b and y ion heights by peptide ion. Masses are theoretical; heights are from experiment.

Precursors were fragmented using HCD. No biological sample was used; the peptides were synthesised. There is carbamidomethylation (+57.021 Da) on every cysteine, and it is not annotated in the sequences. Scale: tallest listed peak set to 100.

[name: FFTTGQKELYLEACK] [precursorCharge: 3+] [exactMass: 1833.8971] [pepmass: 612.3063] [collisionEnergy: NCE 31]
	147.113	13 "y1"
	295.144	35 "b2"
	307.143	38 "y2"
	310.657	1 "y5 2+"
	378.181	45 "y3"
	392.189	2 "y6 2+"
	396.192	6 "b3"
	470.232	3 "b8 2+"
	507.223	39 "y4"
	577.300	9 "y9 2+"
	620.307	46 "y5"
	641.329	2 "y10 2+"
	669.840	23 "y11 2+"
	720.364	35 "y12 2+"
	770.887	100 "y13 2+"
	783.371	42 "y6"
	844.422	27 "y14 2+"
	896.455	21 "y7"
	939.457	11 "b8"
	1025.497	24 "y8"
	1052.541	8 "b9"
	1153.592	13 "y9"
	1215.604	2 "b10"
	1338.672	3 "y11"
END

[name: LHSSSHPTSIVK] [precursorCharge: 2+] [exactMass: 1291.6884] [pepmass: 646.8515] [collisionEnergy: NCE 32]
	147.113	20 "y1"
	246.181	17 "y2"
	251.150	100 "b2"
	338.182	13 "b3"
	359.265	3 "y3"
	424.206	3 "b8 2+"
	425.214	1 "b4"
	446.297	5 "y4"
	467.723	15 "b9 2+"
	512.246	2 "b5"
	521.780	10 "y10 2+"
	524.265	7 "b10 2+"
	547.345	3 "y5"
	573.799	4 "b11 2+"
	590.309	51 "y11 2+"
	644.398	43 "y6"
	649.305	11 "b6"
	746.358	7 "b7"
	781.457	9 "y7"
	868.489	8 "y8"
	934.438	5 "b9"
	955.521	20 "y9"
	1042.553	87 "y10"
	1047.522	6 "b10"
	1146.590	7 "b11"
	1179.612	2 "y11"
END

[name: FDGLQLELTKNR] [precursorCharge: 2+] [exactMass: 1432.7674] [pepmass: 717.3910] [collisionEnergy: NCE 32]
	175.119	8 "y1"
	263.103	19 "b2"
	289.162	13 "y2"
	320.124	76 "b3"
	417.257	13 "y3"
	433.208	15 "b4"
	437.261	3 "y7 2+"
	501.291	16 "y8 2+"
	518.305	34 "y4"
	557.833	10 "y9 2+"
	561.267	11 "b5"
	586.343	60 "y10 2+"
	631.389	47 "y5"
	643.857	21 "y11 2+"
	674.351	5 "b6"
	760.431	81 "y6"
	803.393	3 "b7"
	873.515	100 "y7"
	1001.574	73 "y8"
	1114.658	3 "y9"
	1171.679	13 "y10"
	1286.706	3 "y11"
END

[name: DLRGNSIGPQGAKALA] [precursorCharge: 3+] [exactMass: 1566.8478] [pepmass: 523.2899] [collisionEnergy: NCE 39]
	203.139	11 "y2"
	229.118	4 "b2"
	322.162	6 "b6 2+"
	378.224	25 "y8 2+"
	385.219	12 "b3"
	402.271	12 "y4"
	442.241	2 "b4"
	473.308	4 "y5"
	530.330	25 "y6"
	548.281	3 "b11 2+"
	556.284	18 "b5"
	592.325	6 "y13 2+"
	643.316	100 "b6"
	658.388	8 "y7"
	683.365	8 "b14 2+"
	755.441	8 "y8"
	756.400	25 "b7"
	812.462	9 "y9"
	813.421	42 "b8"
	1095.554	2 "b11"
	1166.591	3 "b12"
END

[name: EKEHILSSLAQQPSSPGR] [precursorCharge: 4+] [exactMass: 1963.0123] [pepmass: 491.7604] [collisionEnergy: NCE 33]
	165.100	2 "y3 2+"
	175.119	5 "y1"
	232.140	1 "y2"
	300.659	17 "y6 2+"
	329.193	16 "y3"
	416.225	13 "y4"
	462.743	8 "b8 2+"
	503.257	20 "y5"
	519.285	17 "b9 2+"
	524.246	3 "b4"
	554.803	13 "b10 2+"
	564.294	2 "y11 2+"
	600.310	100 "y6"
	618.833	4 "b11 2+"
	637.330	4 "b5"
	728.369	6 "y7"
	750.414	3 "b6"
	837.446	2 "b7"
	924.479	4 "b8"
	1037.563	3 "b9"
	1108.600	5 "b10"
END